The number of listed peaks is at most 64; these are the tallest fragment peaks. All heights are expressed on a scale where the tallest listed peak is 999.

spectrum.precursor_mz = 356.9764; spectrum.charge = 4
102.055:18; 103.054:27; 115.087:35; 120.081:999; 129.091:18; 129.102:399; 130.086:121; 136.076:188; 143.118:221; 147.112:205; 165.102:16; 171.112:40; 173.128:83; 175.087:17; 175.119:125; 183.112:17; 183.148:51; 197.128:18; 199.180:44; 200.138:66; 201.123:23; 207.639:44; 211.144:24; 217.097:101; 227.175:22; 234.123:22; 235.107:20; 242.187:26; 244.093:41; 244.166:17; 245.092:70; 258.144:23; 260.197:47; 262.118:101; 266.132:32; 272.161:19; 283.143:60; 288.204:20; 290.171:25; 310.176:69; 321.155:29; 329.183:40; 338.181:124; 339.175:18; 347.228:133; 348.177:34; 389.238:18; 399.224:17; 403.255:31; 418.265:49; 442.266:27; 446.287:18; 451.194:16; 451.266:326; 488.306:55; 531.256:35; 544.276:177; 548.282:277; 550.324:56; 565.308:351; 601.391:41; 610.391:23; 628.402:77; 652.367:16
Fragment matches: 147.11 = y1, 260.20 = y2, 347.23 = y3, 418.27 = y4, 628.40 = y6, 200.14 = b2, 329.18 = b3, 442.27 = b4, 389.24 = b11+++, 129.10 = y1-H2O, 130.09 = y1-NH3, 242.19 = y2-H2O, 201.12 = y4-NH3++, 610.39 = y6-H2O, 183.11 = b2-NH3, 652.37 = b6-NH3, 102.06 = immonium E
Peptide: AKELNLKPLASIK [99%]
Mods: none; Precursor error: +0.2 ppm; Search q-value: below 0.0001; Stretches of unproven order: A1-K2, N5-K7, P8-L9

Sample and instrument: Taxonomy: Maribacter sp. MAR_2009_72. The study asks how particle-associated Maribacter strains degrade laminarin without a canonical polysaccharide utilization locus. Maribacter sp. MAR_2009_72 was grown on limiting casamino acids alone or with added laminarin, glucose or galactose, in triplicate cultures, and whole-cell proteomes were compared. Experimental condition: strain: MAR_2009_72 (DSM 29384); material: cells; medium: HaHa_100V with 0.3 g/L casamino acids; treatment: galactose; dose: 2 g/L; time: harvest at OD600 0.25. The sample was digested using trypsin. Mass spectrometer: Q Exactive HF. Fragmentation method: HCD.